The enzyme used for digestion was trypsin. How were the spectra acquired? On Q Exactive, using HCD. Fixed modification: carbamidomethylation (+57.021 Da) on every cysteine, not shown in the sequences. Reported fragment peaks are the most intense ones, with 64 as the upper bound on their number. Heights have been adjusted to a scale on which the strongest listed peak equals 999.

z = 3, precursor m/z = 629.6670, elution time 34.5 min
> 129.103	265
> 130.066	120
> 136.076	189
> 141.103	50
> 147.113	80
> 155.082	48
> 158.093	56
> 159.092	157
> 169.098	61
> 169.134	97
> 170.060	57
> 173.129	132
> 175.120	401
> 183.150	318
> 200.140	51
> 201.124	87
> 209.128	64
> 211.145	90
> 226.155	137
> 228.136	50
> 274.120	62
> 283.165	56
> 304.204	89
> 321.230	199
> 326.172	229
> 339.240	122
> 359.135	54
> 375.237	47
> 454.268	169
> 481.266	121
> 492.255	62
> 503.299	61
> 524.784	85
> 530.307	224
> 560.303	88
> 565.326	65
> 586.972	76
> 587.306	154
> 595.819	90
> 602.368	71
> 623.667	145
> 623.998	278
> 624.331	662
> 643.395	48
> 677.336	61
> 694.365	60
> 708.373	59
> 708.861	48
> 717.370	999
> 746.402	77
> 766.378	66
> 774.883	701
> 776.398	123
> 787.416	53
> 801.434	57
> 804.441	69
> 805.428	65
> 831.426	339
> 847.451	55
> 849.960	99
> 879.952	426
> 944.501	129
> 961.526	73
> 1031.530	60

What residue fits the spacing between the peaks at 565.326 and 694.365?
A residue mass of 129.043, that of glutamine (Q) with deamidation, matches the observed gap of 129.039.

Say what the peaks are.
141.103 is int(PA-CO); 158.093 is y1-NH3; 159.092 is imm. W; 169.098 is int(PA); 175.120 is y1; 183.150 is int(PI-CO); 209.128 is b2-NH3; 211.145 is int(PI); 226.155 is b2; 283.165 is y4^2; 321.230 is b3-H2O; 326.172 is int(PID); 339.240 is b3; 359.135 is int(DWG); 454.268 is b4; 481.266 is y8^2; 524.784 is y9^2; 560.303 is y10^2; 565.326 is y4; 586.972 is y16^3; 587.306 is y11-NH3^2; 595.819 is y11^2; 623.667 is p-H2O^3; 623.998 is p-NH3^3; 624.331 is y12^2; 677.336 is y5-NH3; 694.365 is y5; 708.861 is y13-NH3^2; 717.370 is y13^2; 774.883 is y14^2; 831.426 is y15^2; 847.451 is y7-NH3; 879.952 is y16^2; 944.501 is y8-NH3; 961.526 is y8; 1031.530 is y9-NH3

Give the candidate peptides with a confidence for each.
KPIDWGAASPAVQ[Deamidated]SFRR
Estimated probability: 98%
Alternatives: none close